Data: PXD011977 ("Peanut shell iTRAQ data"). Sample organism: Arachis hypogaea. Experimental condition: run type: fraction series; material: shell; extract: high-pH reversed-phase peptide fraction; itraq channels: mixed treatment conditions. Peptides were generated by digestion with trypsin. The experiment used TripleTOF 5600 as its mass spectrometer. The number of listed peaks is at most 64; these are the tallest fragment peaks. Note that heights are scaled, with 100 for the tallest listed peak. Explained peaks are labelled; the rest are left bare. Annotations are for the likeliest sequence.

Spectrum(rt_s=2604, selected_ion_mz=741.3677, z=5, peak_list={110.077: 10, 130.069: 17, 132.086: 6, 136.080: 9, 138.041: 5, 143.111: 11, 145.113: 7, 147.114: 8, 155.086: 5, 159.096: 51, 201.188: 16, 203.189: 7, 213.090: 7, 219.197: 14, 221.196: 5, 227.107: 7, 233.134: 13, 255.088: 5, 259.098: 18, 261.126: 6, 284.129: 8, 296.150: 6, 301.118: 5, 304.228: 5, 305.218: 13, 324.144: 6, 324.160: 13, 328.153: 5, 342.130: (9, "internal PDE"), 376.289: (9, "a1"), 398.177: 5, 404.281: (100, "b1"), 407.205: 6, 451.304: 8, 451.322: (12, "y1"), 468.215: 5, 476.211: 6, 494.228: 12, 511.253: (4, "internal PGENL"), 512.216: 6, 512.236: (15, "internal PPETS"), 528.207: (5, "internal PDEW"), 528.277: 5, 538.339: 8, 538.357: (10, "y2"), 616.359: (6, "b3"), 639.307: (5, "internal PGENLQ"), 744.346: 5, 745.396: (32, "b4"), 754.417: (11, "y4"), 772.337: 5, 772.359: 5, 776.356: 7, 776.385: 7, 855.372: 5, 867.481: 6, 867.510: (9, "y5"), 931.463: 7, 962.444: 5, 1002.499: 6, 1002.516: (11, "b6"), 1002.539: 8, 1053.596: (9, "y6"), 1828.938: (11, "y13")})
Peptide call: [+304.2054]-VPDEWAPPETSPYTPGENLQHWLTDSK[+304.2054]
Match confidence: 0.90
Chemical formula: C154[13C]14H248N40[15N]2O52
Mass error: -11.9 ppm
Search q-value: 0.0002
Precursor neutral mass: 3701.802 Da
Stretches of unproven order: P2-D3, W5-A6, P7-T14, P15-H21, T24-D25